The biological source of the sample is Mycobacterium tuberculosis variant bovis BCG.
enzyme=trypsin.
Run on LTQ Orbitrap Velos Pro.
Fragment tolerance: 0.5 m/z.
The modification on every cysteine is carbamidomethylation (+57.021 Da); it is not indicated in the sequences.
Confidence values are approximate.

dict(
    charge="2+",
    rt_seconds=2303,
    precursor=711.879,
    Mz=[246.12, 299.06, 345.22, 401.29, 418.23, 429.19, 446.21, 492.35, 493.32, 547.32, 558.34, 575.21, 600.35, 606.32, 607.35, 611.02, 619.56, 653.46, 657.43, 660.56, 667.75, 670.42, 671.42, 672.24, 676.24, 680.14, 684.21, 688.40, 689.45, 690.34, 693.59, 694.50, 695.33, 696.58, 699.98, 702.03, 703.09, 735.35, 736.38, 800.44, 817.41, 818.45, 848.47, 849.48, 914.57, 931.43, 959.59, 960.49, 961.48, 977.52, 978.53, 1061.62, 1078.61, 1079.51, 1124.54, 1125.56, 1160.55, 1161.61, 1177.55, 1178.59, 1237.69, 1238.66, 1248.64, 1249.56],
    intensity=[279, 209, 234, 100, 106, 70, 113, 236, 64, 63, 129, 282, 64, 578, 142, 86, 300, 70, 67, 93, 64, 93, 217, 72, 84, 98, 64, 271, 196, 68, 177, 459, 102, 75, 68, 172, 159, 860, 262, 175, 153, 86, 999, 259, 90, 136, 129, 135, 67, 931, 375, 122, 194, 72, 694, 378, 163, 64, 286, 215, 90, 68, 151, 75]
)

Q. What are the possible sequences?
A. ANLFELENFVAR
ID confidence: confident
Not ruled out: none close

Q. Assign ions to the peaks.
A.
* 848.47 = y(7)
* 977.52 = y(8)
* 735.35 = y(6)
* 1124.54 = y(9)
* 606.32 = y(5)
* 1125.56 = y(9) iso1
* 978.53 = y(8) iso1
* 619.56 = y(10)^2+
* 1177.55 = b(10)
* 575.21 = b(5)
* 246.12 = y(2)
* 688.40 = b(6)
* 736.38 = y(6) iso1
* 849.48 = y(7) iso1
* 492.35 = y(4)
* 345.22 = y(3)
* 1178.59 = b(10) iso1
* 299.06 = b(3)
* 1078.61 = b(9)
* 800.44 = b(7)-NH3
* 1160.55 = b(10)-NH3
* 817.41 = b(7)
* 1248.64 = b(11)
* 607.35 = y(5) iso1
* 931.43 = b(8)
* 960.49 = y(8)-NH3
* 558.34 = b(5)-NH3
* 446.21 = b(4)
* 418.23 = a(4)
* 670.42 = b(6)-H2O
* 1237.69 = y(10)
* 818.45 = b(7) iso1
* 676.24 = y(11)^2+
* 1249.56 = b(11) iso1
* 1079.51 = b(9) iso1
* 429.19 = b(4)-NH3
* 1238.66 = y(10) iso1
* 961.48 = y(8)-NH3 iso1
* 1161.61 = b(10)-NH3 iso1
* 493.32 = y(4) iso1
* 547.32 = a(5)

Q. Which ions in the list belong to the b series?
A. b3, b4, b5, b6, b7, b8, b9, b10 and b11.

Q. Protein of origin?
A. Bacterioferritin BfrB (bfrB, P9WNE5), residues 151 to 162.

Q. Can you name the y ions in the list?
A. y2, y3, y4, y5, y6, y7, y8, y9, y10 and y11.